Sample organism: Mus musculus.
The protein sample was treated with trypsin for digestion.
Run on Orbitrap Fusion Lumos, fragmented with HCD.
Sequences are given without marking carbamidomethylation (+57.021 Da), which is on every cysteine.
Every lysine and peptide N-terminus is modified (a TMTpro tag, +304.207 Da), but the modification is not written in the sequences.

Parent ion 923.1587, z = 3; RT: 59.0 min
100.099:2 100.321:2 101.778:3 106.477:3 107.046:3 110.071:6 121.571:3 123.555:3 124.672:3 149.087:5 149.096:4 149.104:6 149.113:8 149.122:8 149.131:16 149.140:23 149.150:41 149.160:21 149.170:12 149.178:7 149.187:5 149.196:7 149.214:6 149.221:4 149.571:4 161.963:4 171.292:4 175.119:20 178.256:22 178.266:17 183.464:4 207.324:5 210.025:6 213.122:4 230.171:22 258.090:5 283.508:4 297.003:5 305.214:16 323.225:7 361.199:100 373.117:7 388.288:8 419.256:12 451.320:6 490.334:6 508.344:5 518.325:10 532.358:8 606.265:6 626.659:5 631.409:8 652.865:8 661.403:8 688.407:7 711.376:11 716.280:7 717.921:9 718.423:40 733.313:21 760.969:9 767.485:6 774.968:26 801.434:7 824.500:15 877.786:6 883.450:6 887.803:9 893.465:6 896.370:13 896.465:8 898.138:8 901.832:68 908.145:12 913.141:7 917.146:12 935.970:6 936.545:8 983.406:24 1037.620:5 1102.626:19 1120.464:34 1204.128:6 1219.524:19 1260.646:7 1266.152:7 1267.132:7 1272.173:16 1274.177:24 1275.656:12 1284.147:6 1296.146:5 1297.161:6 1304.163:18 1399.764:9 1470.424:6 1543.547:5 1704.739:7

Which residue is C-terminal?
Arginine (R)

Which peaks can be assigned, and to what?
{"y2": 361.199, "b7(2+)": 718.423, "y8": 1120.464, "b8(2+)": 774.968, "y7": 983.406, "y5": 733.313, "y1": 175.119, "y9": 1219.524, "tag ion": 305.214, "b9(2+)": 824.500, "y6": 896.370, "b1": 419.256, "prec-18(3+)": 917.146, "b2": 518.325, "b6(2+)": 661.403, "b4(2+)": 532.358, "b11(2+)": 936.545, "b3": 631.409, "int(PCD)": 373.117, "y13": 1704.739, "y5-17": 716.280, "Imm-H": 110.071, "b16(2+)": 1297.161, "b15(2+)": 1204.128, "a2": 490.334}

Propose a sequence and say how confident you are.
- NVLKEENIVHSYPCDWR, secure

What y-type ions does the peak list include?
y1, y2, y5, y6, y7, y8, y9 and y13.